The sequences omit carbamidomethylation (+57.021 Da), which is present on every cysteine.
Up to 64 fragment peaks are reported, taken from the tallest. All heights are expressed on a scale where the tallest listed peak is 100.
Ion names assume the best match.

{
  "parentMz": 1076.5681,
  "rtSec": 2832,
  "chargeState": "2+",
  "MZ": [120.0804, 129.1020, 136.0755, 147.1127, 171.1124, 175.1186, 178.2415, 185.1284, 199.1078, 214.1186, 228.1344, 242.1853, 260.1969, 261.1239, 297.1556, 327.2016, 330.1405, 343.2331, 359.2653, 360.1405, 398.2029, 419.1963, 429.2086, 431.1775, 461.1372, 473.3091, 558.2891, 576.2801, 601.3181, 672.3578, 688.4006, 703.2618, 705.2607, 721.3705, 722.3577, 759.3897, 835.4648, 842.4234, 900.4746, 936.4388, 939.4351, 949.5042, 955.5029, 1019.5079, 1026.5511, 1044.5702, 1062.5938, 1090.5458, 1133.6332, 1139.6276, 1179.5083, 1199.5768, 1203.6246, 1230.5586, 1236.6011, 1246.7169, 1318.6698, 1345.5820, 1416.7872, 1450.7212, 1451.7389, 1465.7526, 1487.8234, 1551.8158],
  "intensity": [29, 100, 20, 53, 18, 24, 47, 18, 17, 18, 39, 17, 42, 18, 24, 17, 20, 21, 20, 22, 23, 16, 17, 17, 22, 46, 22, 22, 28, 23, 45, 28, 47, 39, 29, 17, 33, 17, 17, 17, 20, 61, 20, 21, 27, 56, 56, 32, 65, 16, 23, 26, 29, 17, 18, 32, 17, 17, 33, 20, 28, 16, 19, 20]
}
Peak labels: 120.0804 imm(F) | 129.1020 y(1)-H2O | 147.1127 y(1) | 185.1284 int(LA) | 214.1186 int(NV) | 228.1344 int(LN) | 242.1853 b(2) | 260.1969 y(2) | 327.2016 int(NVL) | 330.1405 int(SQN) | 343.2331 b(3) | 359.2653 y(3) | 360.1405 int(TEE) | 419.1963 int(ASM[Oxidation]L) | 429.2086 int(SQNV) | 431.1775 int(TEEA) | 473.3091 y(4) | 601.3181 b(5) | 672.3578 b(6) | 688.4006 y(6) | 759.3897 b(7) | 835.4648 y(7) | 842.4234 b(8)-CH4SO | 949.5042 y(8) | 955.5029 b(9)-CH4SO | 1019.5079 b(9) | 1026.5511 b(10)-CH4SO | 1044.5702 prec-CH4SO 2+ | 1062.5938 y(9) | 1090.5458 b(10) | 1133.6332 y(10) | 1139.6276 b(11)-CH4SO | 1203.6246 b(11) | 1246.7169 y(11) | 1416.7872 y(13)-CH4SO | 1487.8234 y(14)-CH4SO | 1551.8158 y(14)
Call: KLTEEASM[Oxidation]LALNFSQNVLK 99%
Monoisotopic mass: 2151.1246 Da
Bonds covered: 15 of 18
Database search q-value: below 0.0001
Neutral mass: 2151.122 Da

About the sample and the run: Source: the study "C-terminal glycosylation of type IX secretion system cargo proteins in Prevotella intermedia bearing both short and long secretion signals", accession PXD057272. The sample analysed here came from Prevotella intermedia ATCC 25611 = DSM 20706. Sample details: strain: ATCC 25611; medium: brain-heart infusion and tryptic soy broth with hemin, vitamin K and cysteine; time: 24 h growth. The sample was digested using trypsin. Instrument for these spectra: Orbitrap Fusion Lumos.